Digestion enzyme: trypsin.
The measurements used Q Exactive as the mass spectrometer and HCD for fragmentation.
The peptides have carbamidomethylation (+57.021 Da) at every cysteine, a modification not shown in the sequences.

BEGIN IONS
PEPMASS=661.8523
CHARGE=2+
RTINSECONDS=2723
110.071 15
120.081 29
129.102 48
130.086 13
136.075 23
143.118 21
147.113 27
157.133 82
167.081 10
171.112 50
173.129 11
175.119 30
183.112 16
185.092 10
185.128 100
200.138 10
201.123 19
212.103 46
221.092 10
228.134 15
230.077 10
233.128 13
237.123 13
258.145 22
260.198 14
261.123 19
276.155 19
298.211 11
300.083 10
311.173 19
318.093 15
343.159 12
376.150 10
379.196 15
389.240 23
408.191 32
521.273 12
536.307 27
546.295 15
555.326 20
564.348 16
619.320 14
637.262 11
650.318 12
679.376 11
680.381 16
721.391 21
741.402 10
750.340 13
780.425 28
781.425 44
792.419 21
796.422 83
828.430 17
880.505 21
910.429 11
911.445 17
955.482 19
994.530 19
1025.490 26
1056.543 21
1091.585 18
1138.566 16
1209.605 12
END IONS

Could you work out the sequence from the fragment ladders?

The precursor at m/z 661.8523 with charge 2+ has a neutral mass of 1321.690 Da.

y series, reading in from the C-terminus, initial value water plus a proton (19.018):
y1 147.113: +128.095 = K
y2 276.155: +129.042 = E
y3 389.240: +113.085 = L/I
y4 536.307: +147.067 = F
y6 796.422: +260.115 = a gap (could be L/I + M(+15.99), or P + Y, in either order)
y7 911.445: +115.023 = D
y8 1025.490: +114.045 = N
y9 1138.566: +113.076 = L/I
y10 1209.605: +71.039 = A
Delta mass, final y ion to intact peptide (MH+): 113.09 = L/I

b series, reading in from the N-terminus, initial value a proton (1.007):
b2 185.128: +184.121 = a gap (could be A + L/I, in either order)
b3 298.211: +113.083 = L/I

That gives LALND<260.115>FLEK; these steps do not settle the rest. Read L as L or I.

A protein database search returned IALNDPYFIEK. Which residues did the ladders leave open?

260.115 = PY (calculated 260.116)
Its calculated mass is 1321.692 Da, and the precursor gives 1321.690.

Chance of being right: 0.99
Fragment matches: 120.08 F immonium, 129.10 y1-H2O, 130.09 y1-NH3, 136.08 Y immonium, 147.11 y1, 157.13 a2, 185.13 b2, 258.15 y2-H2O, 276.16 y2, 298.21 b3, 343.16 internal LND, 376.15 internal DPY, 389.24 y3, 408.19 internal PYF, 521.27 internal PYFI, 536.31 y4, 650.32 internal PYFIE, 796.42 y6, 911.45 y7, 1025.49 y8, 1138.57 y9, 1209.61 y10